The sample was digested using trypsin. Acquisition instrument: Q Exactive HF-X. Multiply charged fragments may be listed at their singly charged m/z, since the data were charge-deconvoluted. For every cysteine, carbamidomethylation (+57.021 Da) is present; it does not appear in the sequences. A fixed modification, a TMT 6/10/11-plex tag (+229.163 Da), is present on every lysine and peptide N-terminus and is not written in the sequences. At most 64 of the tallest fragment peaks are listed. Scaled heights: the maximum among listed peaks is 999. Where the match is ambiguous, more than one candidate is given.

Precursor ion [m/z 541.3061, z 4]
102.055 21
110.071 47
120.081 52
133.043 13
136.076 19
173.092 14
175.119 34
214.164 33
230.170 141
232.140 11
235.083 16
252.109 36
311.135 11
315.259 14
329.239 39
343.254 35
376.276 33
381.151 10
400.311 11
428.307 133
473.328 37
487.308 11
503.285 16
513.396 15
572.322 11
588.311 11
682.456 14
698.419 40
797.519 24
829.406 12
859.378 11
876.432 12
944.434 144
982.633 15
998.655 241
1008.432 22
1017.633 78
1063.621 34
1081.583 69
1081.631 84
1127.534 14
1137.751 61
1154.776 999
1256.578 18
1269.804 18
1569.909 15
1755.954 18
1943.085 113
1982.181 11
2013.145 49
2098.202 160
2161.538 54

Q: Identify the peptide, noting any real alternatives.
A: {"ICM(+15.99)NEDPAKRPK": "99%"}

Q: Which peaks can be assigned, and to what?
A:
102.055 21 imm E
110.071 47 ?
120.081 52 ?
133.043 13 imm C(cam)
136.076 19 ?
173.092 14 ?
175.119 34 ?
214.164 33 ?
230.170 141 whole tag
232.140 11 ?
235.083 16 ?
252.109 36 ?
311.135 11 ?
315.259 14 a1+
329.239 39 ?
343.254 35 b1+
376.276 33 y1+
381.151 10 ?
400.311 11 ?
428.307 133 ?
473.328 37 y2+
487.308 11 ?
503.285 16 b2+
513.396 15 ?
572.322 11 ?
588.311 11 ?
682.456 14 internal PAKR
698.419 40 ?
797.519 24 ?
829.406 12 b5-CH4SO+
859.378 11 ?
876.432 12 ?
944.434 144 b6-CH4SO+
982.633 15 ?
998.655 241 ?
1008.432 22 b6+
1017.633 78 ?
1063.621 34 ?
1081.583 69 ?
1081.631 84 ?
1127.534 14 ?
1137.751 61 y6-NH3+
1154.776 999 y6+
1256.578 18 ?
1269.804 18 y7+
1569.909 15 ?
1755.954 18 y11-CH4SO+
1943.085 113 ?
1982.181 11 ?
2013.145 49 ?
2098.202 160 ?
2161.538 54 ?

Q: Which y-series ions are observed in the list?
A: y1, y2, y6 and y7.

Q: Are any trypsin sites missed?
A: 1 skipped, after K9.

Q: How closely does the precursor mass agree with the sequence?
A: Theoretical m/z 541.3062; mass error -0.1 ppm.